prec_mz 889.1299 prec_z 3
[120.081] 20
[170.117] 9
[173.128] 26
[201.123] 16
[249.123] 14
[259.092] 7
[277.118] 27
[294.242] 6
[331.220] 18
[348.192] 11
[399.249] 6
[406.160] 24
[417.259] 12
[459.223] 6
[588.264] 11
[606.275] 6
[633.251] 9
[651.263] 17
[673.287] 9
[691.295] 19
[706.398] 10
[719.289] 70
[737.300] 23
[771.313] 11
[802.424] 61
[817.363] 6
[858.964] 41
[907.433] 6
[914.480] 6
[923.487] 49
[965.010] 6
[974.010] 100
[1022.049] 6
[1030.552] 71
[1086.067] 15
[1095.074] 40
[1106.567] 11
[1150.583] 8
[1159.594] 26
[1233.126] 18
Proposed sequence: SIFEELTEIPVSVELASDFLDRR
Reliability: 99%
Modified residues: none
Formula: C119H189N29O40
Calculated mass: 2664.3647 Da
Bonds covered: 11 of 22
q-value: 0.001
Protein's organism: Candida albicans
Measured neutral mass: 2664.368 Da
Residues whose order the peaks leave open: S1-I2, V11-D18, F19-D21
Annotation: 331.220 -> y2, 706.398 -> y5, 802.424 -> y14^2+, 858.964 -> y15^2+, 923.487 -> y16^2+, 974.010 -> y17^2+, 1030.552 -> y18^2+, 1095.074 -> y19^2+, 1233.126 -> y21^2+, 201.123 -> b2, 348.192 -> b3, 606.275 -> b5, 1159.594 -> b10, 914.480 -> y16-18^2+, 965.010 -> y17-18^2+, 1086.067 -> y19-18^2+, 1150.583 -> y20-18^2+, 459.223 -> b4-18, 588.264 -> b5-18, 173.128 -> a2, 249.123 -> internal FE-28, 259.092 -> internal EE, 277.118 -> internal FE, 406.160 -> internal FEE, 120.081 -> immonium F

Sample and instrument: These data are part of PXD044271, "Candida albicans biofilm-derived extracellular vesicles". Origin (species): Candida albicans. Conditions of this sample: strain: SC5314; material: biofilm-derived extracellular vesicles; medium: RPMI 1640 with HEPES; time: 48 h biofilm growth. The sample was digested using trypsin. Instrument for these spectra: Q Exactive HF.